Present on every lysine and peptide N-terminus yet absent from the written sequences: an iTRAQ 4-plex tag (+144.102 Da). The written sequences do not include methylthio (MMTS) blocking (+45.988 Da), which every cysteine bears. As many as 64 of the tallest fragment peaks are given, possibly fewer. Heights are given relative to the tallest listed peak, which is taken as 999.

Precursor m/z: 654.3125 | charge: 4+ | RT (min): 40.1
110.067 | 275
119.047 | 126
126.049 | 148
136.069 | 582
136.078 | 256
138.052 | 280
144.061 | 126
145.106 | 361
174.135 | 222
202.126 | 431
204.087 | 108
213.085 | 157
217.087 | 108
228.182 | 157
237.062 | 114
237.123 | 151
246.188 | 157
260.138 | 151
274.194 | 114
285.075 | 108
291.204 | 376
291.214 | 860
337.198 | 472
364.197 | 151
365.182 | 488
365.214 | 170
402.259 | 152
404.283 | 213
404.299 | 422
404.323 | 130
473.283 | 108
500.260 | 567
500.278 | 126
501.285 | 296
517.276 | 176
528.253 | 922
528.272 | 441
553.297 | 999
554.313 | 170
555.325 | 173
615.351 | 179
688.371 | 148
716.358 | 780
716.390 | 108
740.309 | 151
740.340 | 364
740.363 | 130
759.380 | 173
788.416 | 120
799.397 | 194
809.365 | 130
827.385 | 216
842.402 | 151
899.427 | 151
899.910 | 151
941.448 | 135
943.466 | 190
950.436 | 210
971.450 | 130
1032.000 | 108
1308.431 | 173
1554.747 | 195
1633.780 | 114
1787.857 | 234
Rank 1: GYYPDSPDKENQDTYCIK
Estimated confidence: very strong, 99%
Elemental formula: C106[13C]9H172N25[15N]3O37S2
Intensity explained: 45%
Cleavages seen: 9 of 17
Source protein: Probable protein phosphatase 2C 35 (At3g06270, Q7XJ53)
Location: 60-77
Precursor neutral mass: 2613.221 Da
Peak assignments:
ion	m/z
y3	553.297
b3	528.253
y1	291.214
y4	716.358
a3	500.260
a2	337.198
y2	404.299
b5	740.340
imm. Y	136.078
y12	1787.857
a1	174.135
b6	827.385
b11	1554.747
y5-H2O	799.397
internal DKE	517.276
b13(2+)	899.427
b6-H2O	809.365
y1-NH3	274.194

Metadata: Biological source: Arabidopsis thaliana. The study searched for proteins downstream of the ubiquitin-conjugating enzyme PHO2 in Arabidopsis roots. It used iTRAQ-labelled quantitative membrane proteomics, comparing wild type and the pho2 mutant under two phosphate growth conditions, with SCX-fractionated replicate sets. Recorded for this sample: material: root; fraction: SCX fraction 48. Proteins were proteolysed with trypsin. Spectra from TripleTOF 5600.